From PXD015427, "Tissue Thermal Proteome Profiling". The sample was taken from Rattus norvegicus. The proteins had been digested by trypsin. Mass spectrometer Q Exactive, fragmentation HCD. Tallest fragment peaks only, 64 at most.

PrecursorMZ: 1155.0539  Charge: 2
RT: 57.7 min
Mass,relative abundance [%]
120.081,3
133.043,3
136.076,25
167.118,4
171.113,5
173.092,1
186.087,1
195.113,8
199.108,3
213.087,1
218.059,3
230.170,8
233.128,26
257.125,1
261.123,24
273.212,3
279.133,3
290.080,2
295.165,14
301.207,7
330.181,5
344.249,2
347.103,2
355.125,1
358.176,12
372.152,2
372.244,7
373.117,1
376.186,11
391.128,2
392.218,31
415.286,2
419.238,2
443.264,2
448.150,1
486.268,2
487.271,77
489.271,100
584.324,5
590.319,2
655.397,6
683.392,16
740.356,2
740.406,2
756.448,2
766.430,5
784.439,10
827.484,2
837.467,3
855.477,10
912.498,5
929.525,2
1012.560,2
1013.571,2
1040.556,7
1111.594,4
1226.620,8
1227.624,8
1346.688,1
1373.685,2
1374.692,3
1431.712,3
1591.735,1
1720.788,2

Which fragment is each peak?
295.165 -> y(2) | 392.218 -> y(3) | 489.271 -> y(4) | 590.319 -> y(5) | 301.207 -> b(1) | 372.244 -> b(2) | 487.271 -> b(3) | 584.324 -> b(4) | 683.392 -> b(5) | 784.439 -> b(6) | 855.477 -> b(7) | 912.498 -> b(8) | 1040.556 -> b(9) | 1111.594 -> b(10) | 1226.620 -> b(11) | 1373.685 -> b(12) | 766.430 -> b(6)-H2O | 837.467 -> b(7)-H2O | 273.212 -> a(1) | 344.249 -> a(2) | 655.397 -> a(5) | 756.448 -> a(6) | 827.484 -> a(7) | 1012.560 -> a(9) | 167.118 -> internal-PP-CO | 171.113 -> internal-TP-CO | 173.092 -> internal-TA | 186.087 -> internal-GQ | 195.113 -> internal-PP | 199.108 -> internal-TP | 213.087 -> internal-DP | 218.059 -> internal-GC(cam) | 233.128 -> internal-PY-CO | 257.125 -> internal-AGQ | 261.123 -> internal-PY | 290.080 -> internal-C(cam)E | 347.103 -> internal-GC(cam)E | 358.176 -> internal-PPY | 372.152 -> internal-GQAD | 373.117 -> internal-C(cam)ET-H2O | 391.128 -> internal-C(cam)ET | 448.150 -> internal-GC(cam)ET | 120.081 -> imm F | 133.043 -> imm C(cam) | 136.076 -> imm Y | 230.170 -> intact tag | 1013.571 -> a(9) 13C | 1227.624 -> b(11) 13C | 1374.692 -> b(12) 13C

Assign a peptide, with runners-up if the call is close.
* (tmt)-AADPVTAGQADFGC(cam)ETPPYL [99%]

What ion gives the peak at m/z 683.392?
At m/z 683.392: b(5), corresponding to the first 5 residues (AADPV), charge 1+.

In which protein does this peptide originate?
Integrin alpha-D (Itgad, Q9QYE7), residues 1140 to 1159.